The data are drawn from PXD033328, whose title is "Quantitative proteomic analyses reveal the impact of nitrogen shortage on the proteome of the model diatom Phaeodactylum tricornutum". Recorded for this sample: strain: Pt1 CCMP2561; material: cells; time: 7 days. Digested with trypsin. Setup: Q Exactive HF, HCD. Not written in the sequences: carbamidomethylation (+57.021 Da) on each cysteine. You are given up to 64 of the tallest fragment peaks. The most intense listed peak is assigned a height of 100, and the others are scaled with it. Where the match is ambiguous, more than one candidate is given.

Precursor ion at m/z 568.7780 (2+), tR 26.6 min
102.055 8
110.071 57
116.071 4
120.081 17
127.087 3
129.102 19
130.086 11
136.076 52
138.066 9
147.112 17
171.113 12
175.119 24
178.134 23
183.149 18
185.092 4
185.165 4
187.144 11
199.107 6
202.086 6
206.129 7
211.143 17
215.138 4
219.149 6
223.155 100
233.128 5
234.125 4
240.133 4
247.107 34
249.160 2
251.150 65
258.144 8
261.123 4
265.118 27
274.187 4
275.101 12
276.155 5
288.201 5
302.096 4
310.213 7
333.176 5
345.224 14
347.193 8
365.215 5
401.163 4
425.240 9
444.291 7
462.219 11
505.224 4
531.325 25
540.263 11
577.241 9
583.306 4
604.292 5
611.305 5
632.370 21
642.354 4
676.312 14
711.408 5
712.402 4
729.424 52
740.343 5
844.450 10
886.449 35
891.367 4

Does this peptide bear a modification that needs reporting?
No, there is none to report.

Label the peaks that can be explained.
{"a(1)": 102.055, "imm. Y": 136.076, "y(1)": 175.119, "internal SVA-H2O": 240.133, "internal SVA": 258.144, "a(2)": 265.118, "y(2)": 274.187, "b(2)-H2O": 275.101, "y(3)": 345.224, "y(7)²⁺": 365.215, "internal DPTS": 401.163, "y(4)": 444.291, "y(5)": 531.325, "y(6)": 632.370, "y(7)-H2O": 711.408, "y(7)-NH3": 712.402, "y(7)": 729.424, "y(8)": 844.450}

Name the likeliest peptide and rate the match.
EYDPTSVAVR
Probability correct: 90%
Looks chimeric with: HLPIVDDAEK (2+, m/z 568.80): y(1) 147.112, b(2) 251.150, y(2) 276.155, y(3) 347.193, y(4) 462.219, y(5) 577.241, y(6) 676.312, y(8) 886.449